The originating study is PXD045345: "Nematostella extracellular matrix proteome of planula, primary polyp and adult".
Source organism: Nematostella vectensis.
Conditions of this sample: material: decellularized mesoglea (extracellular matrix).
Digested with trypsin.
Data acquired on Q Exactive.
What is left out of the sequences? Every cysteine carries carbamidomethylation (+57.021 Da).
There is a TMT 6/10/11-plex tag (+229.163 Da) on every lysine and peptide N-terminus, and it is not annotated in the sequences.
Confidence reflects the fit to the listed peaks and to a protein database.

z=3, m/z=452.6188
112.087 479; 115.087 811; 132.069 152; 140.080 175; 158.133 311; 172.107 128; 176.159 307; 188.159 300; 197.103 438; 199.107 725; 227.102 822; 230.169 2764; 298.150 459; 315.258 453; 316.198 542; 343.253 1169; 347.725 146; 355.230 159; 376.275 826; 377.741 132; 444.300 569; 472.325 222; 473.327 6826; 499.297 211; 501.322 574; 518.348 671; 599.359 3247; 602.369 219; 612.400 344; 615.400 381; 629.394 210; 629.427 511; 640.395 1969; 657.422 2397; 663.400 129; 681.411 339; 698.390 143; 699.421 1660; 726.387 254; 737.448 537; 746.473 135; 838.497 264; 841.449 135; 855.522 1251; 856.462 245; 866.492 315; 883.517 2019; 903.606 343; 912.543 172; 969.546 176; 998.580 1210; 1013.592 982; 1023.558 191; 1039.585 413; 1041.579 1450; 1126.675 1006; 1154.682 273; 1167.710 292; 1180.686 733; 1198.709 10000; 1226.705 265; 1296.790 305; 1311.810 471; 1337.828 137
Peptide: ITGRPEPK [0.99]
Molecular formula: C55[13C]8H108N14[15N]2O16
Precursor mass error: +0.5 ppm
Cleavages seen: 7 of 7
Observed mass: 1354.835 Da
Residues whose order the peaks leave open: none
Marked peaks: 112.09 immonium R-NH3 | 199.11 int. PE-CO | 227.10 int. PE | 230.17 whole tag | 315.26 a_1 | 343.25 b_1 | 376.28 y_1 | 377.74 b_5++ | 444.30 b_2 | 473.33 y_2 | 501.32 b_3 | 602.37 y_3 | 629.43 a_4 | 640.40 b_4-NH3 | 657.42 b_4 | 681.41 y_4-H2O | 699.42 y_4 | 737.45 b_5-NH3 | 838.50 y_5-NH3 | 855.52 y_5 | 866.49 b_6-NH3 | 883.52 b_6 | 912.54 y_6 | 1013.59 y_7